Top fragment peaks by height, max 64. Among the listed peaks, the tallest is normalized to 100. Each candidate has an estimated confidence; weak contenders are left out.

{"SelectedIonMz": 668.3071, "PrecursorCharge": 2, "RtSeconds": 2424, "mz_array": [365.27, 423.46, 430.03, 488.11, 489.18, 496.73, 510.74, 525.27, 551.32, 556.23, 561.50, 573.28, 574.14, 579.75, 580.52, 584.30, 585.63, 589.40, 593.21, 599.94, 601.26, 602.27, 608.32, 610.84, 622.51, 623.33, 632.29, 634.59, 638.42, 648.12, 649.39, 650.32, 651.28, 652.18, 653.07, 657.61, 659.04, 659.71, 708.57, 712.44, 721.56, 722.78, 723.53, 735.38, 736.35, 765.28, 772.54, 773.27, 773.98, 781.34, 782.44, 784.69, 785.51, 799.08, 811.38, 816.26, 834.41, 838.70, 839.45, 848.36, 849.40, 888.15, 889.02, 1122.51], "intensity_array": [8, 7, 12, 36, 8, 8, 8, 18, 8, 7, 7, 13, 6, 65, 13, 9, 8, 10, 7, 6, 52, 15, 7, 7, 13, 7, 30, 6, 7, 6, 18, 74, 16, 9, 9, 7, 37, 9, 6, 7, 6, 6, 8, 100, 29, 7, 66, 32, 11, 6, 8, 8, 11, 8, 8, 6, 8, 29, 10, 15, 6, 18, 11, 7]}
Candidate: (pyro)-QGFGDLPIC(cam)M(ox)AK - high, 99%
Mods: cyclisation to pyroglutamate on the N-terminus, carbamidomethylation on C9 and oxidation on M10 | Molecular formula: C58H90N14O18S2 | Monoisotopic mass: 1334.5999 Da | Error: -0.2 ppm | Matched intensity: 36% | Bonds covered: 6 of 11 | Species: Equus caballus
Explained peaks: y3+ (365.27), b5+ (488.11), b5+ 13C (489.18), y9++ (510.74), y4+ (525.27), a6+ (573.28), y10++ or b6-NH3+ (584.30), b6+ (601.26), b6+ 13C (602.27), y5+ (638.42), prec-H2O++ (659.04), y6+ (735.38), y6+ 13C (736.35), b8+ (811.38), y7+ (848.36), y7+ 13C (849.40)

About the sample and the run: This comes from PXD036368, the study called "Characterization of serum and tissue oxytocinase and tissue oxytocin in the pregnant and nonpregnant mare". The analysed material came from Equus caballus. Protease for the digest: trypsin. The spectra were recorded on Orbitrap Fusion. Fragments were measured at unit resolution, so match them within 0.5 m/z.